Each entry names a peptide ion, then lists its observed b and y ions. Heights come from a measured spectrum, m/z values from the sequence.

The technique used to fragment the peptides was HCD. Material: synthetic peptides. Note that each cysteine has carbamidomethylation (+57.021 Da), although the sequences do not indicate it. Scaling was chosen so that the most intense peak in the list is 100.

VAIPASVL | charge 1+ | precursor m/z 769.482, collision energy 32
{"mz": 171.1128, "int": 9.0} b2+
{"mz": 231.1703, "int": 3.0} y2+
{"mz": 284.1969, "int": 5.0} b3+
{"mz": 318.2024, "int": 7.0} y3+
{"mz": 381.2496, "int": 3.0} b4+
{"mz": 389.2395, "int": 2.0} y4+
{"mz": 452.2867, "int": 5.0} b5+
{"mz": 486.2922, "int": 100.0} y5+
{"mz": 539.3188, "int": 6.0} b6+
{"mz": 599.3763, "int": 7.0} y6+
{"mz": 638.3872, "int": 3.0} b7+

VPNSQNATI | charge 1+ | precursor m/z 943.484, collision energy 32
{"mz": 197.1284, "int": 60.0} b2+
{"mz": 233.1496, "int": 18.0} y2+
{"mz": 311.1714, "int": 54.0} b3+
{"mz": 398.2034, "int": 47.0} b4+
{"mz": 526.2620, "int": 74.0} b5+
{"mz": 640.3049, "int": 97.0} b6+
{"mz": 711.3420, "int": 100.0} b7+
{"mz": 812.3897, "int": 38.0} b8+
{"mz": 844.4159, "int": 89.0} y8+

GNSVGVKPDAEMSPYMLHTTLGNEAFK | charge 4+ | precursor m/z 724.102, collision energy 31
{"mz": 147.1128, "int": 36.0} y1+
{"mz": 172.0717, "int": 86.0} b2+
{"mz": 259.1037, "int": 52.0} b3+
{"mz": 294.1812, "int": 45.0} y2+
{"mz": 358.1721, "int": 5.0} b4+
{"mz": 365.2183, "int": 27.0} y3+
{"mz": 494.2609, "int": 8.0} y4+
{"mz": 541.2729, "int": 60.0} y14+++
{"mz": 559.2855, "int": 31.0} y10++
{"mz": 570.2836, "int": 7.0} y15+++
{"mz": 593.2820, "int": 3.0} b12++
{"mz": 608.3038, "int": 11.0} y5+
{"mz": 615.8275, "int": 9.0} y11++
{"mz": 665.3253, "int": 42.0} y6+
{"mz": 672.3169, "int": 13.0} b19+++
{"mz": 681.3477, "int": 18.0} y12++
{"mz": 751.3503, "int": 12.0} y20+++
{"mz": 762.8794, "int": 27.0} y13++
{"mz": 778.4094, "int": 26.0} y7+
{"mz": 794.0486, "int": 17.0} y21+++
{"mz": 811.4058, "int": 100.0} y14++
{"mz": 846.0786, "int": 20.0} y23+++
{"mz": 854.9218, "int": 51.0} y15++
{"mz": 867.4088, "int": 5.0} b25+++
{"mz": 879.4570, "int": 55.0} y8+
{"mz": 908.1120, "int": 10.0} y25+++
{"mz": 916.4316, "int": 4.0} b26+++
{"mz": 920.4420, "int": 41.0} y16++
{"mz": 925.4738, "int": 4.0} b10+
{"mz": 980.5048, "int": 82.0} y9+
{"mz": 984.9633, "int": 10.0} y17++
{"mz": 1020.4819, "int": 17.0} y18++
{"mz": 1054.5164, "int": 34.0} b11+
{"mz": 1077.9954, "int": 8.0} y19++
{"mz": 1117.5636, "int": 74.0} y10+
{"mz": 1126.5217, "int": 70.0} y20++
{"mz": 1185.5569, "int": 5.0} b12+
{"mz": 1190.5692, "int": 7.0} y21++
{"mz": 1230.6477, "int": 21.0} y11+
{"mz": 1361.6882, "int": 12.0} y12+
{"mz": 1524.7516, "int": 5.0} y13+
{"mz": 1621.8043, "int": 14.0} y14+
{"mz": 1708.8363, "int": 6.0} y15+

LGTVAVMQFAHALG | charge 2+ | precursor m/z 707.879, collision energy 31
{"mz": 171.1128, "int": 26.0} b2+
{"mz": 189.1234, "int": 7.0} y2+
{"mz": 260.1605, "int": 2.0} y3+
{"mz": 272.1605, "int": 80.0} b3+
{"mz": 371.2289, "int": 16.0} b4+
{"mz": 397.2194, "int": 49.0} y4+
{"mz": 442.2660, "int": 29.0} b5+
{"mz": 468.2565, "int": 20.0} y5+
{"mz": 541.3344, "int": 8.0} b6+
{"mz": 578.3026, "int": 9.0} b11++
{"mz": 613.8212, "int": 7.0} b12++
{"mz": 615.3250, "int": 16.0} y6+
{"mz": 651.3372, "int": 4.0} y13++
{"mz": 743.3835, "int": 23.0} y7+
{"mz": 874.4240, "int": 83.0} y8+
{"mz": 973.4924, "int": 64.0} y9+
{"mz": 1044.5295, "int": 100.0} y10+
{"mz": 1143.5979, "int": 17.0} y11+
{"mz": 1226.6350, "int": 5.0} b12+
{"mz": 1244.6456, "int": 4.0} y12+
{"mz": 1301.6671, "int": 7.0} y13+

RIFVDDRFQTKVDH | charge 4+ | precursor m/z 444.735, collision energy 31
{"mz": 156.0768, "int": 63.0} y1+
{"mz": 249.6372, "int": 3.0} y4++
{"mz": 270.1924, "int": 19.0} b2+
{"mz": 271.1037, "int": 18.0} y2+
{"mz": 300.1610, "int": 3.0} y5++
{"mz": 344.1858, "int": 11.0} y8+++
{"mz": 370.1721, "int": 22.0} y3+
{"mz": 382.5281, "int": 100.0} y9+++
{"mz": 417.2609, "int": 44.0} b3+
{"mz": 420.8704, "int": 2.0} y10+++
{"mz": 437.7245, "int": 3.0} y7++
{"mz": 451.7458, "int": 7.0} b7++
{"mz": 498.2671, "int": 6.0} y4+
{"mz": 502.6123, "int": 1.0} b12+++
{"mz": 515.7751, "int": 1.0} y8++
{"mz": 516.3293, "int": 4.0} b4+
{"mz": 525.2800, "int": 5.0} b8++
{"mz": 540.9546, "int": 4.0} b13+++
{"mz": 573.2885, "int": 6.0} y9++
{"mz": 589.3093, "int": 12.0} b9++
{"mz": 599.3148, "int": 6.0} y5+
{"mz": 630.8020, "int": 23.0} y10++
{"mz": 631.3562, "int": 55.0} b5+
{"mz": 639.8331, "int": 6.0} b10++
{"mz": 680.3362, "int": 5.0} y11++
{"mz": 703.8806, "int": 4.0} b11++
{"mz": 746.3832, "int": 3.0} b6+
{"mz": 874.4418, "int": 1.0} y7+

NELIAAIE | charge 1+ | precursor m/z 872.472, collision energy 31
{"mz": 244.0928, "int": 56.0} b2+
{"mz": 261.1445, "int": 8.0} y2+
{"mz": 357.1768, "int": 100.0} b3+
{"mz": 403.2187, "int": 2.0} y4+
{"mz": 470.2609, "int": 22.0} b4+
{"mz": 541.2980, "int": 19.0} b5+
{"mz": 612.3351, "int": 21.0} b6+

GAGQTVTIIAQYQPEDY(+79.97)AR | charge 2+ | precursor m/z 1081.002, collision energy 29
{"mz": 186.0873, "int": 7.0} b3+
{"mz": 415.1936, "int": 8.0} b5+
{"mz": 489.1857, "int": 8.0} y3+
{"mz": 514.2620, "int": 7.0} b6+
{"mz": 604.2126, "int": 7.0} y4+
{"mz": 615.3097, "int": 5.0} b7+
{"mz": 728.3937, "int": 6.0} b8+
{"mz": 830.3080, "int": 100.0} y6+
{"mz": 841.4778, "int": 5.0} b9+
{"mz": 1121.4299, "int": 46.0} y8+
{"mz": 1320.5256, "int": 80.0} y10+
{"mz": 1433.6097, "int": 65.0} y11+
{"mz": 1647.7415, "int": 38.0} y13+